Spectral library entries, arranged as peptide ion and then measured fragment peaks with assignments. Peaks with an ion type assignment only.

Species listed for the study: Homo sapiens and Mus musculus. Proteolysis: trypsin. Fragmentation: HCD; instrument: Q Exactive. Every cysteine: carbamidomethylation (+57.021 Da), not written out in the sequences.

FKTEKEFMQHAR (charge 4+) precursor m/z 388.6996
[110.072,326] <Imm-H>
[112.087,23] <Imm-R-NH3>
[120.081,1000] <Imm-F>
[158.093,65] <y1-NH3>
[175.119,405] <y1>
[192.112,48] <y3 2+>
[246.157,162] <y2>
[304.163,139] <b7 3+>
[321.660,42] <y5 2+>
[383.216,168] <y3>
[386.680,47] <y6-NH3 2+>
[395.194,48] <y6 2+>
[426.207,84] <y10 3+>
[450.712,63] <y7-H2O 2+>
[489.229,162] <b4-NH3>
[494.250,69] <y4-NH3>
[511.274,115] <y4>
[523.764,72] <y8 2+>
[579.283,22] <y9-H2O 2+>
[638.811,60] <y10 2+>
[642.313,78] <y5>
[772.353,157] <y6-NH3>
[789.383,61] <y6>
[918.425,27] <y7>
Chance of being right: 99%